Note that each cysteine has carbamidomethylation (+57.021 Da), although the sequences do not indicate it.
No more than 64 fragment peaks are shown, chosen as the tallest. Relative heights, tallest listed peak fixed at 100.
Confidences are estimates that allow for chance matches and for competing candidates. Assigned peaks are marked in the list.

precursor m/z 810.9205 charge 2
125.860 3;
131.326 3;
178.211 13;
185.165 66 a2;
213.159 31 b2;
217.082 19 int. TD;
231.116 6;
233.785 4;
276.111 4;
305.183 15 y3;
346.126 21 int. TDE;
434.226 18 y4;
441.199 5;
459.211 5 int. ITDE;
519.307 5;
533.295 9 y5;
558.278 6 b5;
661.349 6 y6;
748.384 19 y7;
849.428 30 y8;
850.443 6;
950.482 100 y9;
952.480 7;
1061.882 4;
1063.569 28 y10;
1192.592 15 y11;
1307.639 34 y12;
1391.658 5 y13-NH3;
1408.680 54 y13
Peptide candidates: {"VITDEITTSQVEGTK": 0.99}
Chemical formula: C68H117N17O28
Precursor error: +0.6 ppm
Bond coverage: 11 of 14
Observed mass: 1619.826 Da
Order not shown by the fragments: V1-I2, G13-K15

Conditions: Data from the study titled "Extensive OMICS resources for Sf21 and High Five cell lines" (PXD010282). The study's record names Spodoptera frugiperda and Trichoplusia ni. Sample details: strain: High Five; material: cells; extract: tryptic peptides, high pH reversed-phase prefractionated; method: MaxQuant Andromeda peak list, HCD FTMS. Digestion protease: trypsin. Where isotope peaks gave a fragment's charge, it was converted to its singly charged m/z.